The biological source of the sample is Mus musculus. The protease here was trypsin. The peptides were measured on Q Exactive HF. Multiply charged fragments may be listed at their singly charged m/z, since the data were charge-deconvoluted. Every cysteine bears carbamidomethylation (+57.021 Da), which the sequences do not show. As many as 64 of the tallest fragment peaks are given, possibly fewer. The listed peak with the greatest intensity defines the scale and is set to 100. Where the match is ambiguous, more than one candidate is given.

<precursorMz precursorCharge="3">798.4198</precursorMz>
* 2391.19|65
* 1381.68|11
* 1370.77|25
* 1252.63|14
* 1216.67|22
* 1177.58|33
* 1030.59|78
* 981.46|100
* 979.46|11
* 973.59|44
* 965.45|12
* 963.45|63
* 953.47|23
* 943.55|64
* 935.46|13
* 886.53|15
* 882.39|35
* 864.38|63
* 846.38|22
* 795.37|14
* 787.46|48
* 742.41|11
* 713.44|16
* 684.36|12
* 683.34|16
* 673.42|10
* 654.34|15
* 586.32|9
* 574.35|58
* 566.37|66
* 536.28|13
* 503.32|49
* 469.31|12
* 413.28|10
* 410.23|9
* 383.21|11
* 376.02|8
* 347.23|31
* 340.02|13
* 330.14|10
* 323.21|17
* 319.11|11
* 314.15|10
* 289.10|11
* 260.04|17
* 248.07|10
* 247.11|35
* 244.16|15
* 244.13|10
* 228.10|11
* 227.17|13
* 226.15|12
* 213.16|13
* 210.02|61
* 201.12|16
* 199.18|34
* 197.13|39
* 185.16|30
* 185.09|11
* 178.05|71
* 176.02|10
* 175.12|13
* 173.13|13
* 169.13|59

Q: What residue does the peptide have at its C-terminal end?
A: Lysine [K].

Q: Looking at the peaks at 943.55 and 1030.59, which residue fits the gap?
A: The residue matching the gap of 87.04 is serine (S), residue mass 87.03.

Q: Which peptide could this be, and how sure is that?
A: VLGEHGDSSVPVWSGVNVAGVSLK
How sure: 99%

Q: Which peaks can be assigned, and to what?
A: 981.46 -> b10, 1030.59 -> y11, 943.55 -> y10, 864.38 -> b9-H2O, 963.45 -> b10-H2O, 169.13 -> internal-VP-CO, 574.35 -> y6, 503.32 -> y5, 787.46 -> y8, 197.13 -> internal-VP, 882.39 -> b9, 1177.58 -> b12, 347.23 -> y3, 185.16 -> a2, 953.47 -> a10, 1216.67 -> y12, 201.12 -> internal-SL, 886.53 -> y9, 795.37 -> b8, 173.13 -> internal-SL-CO, 213.16 -> b2, 536.28 -> b5, 383.21 -> internal-PVW, 244.13 -> internal-SGV, 673.42 -> y7

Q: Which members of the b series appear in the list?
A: b2, b5, b8, b9, b10 and b12.

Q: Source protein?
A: L-lactate dehydrogenase A chain (Ldha, P06151), residues 189 to 212.

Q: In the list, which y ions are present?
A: y3, y5, y6, y7, y8, y9, y10, y11 and y12.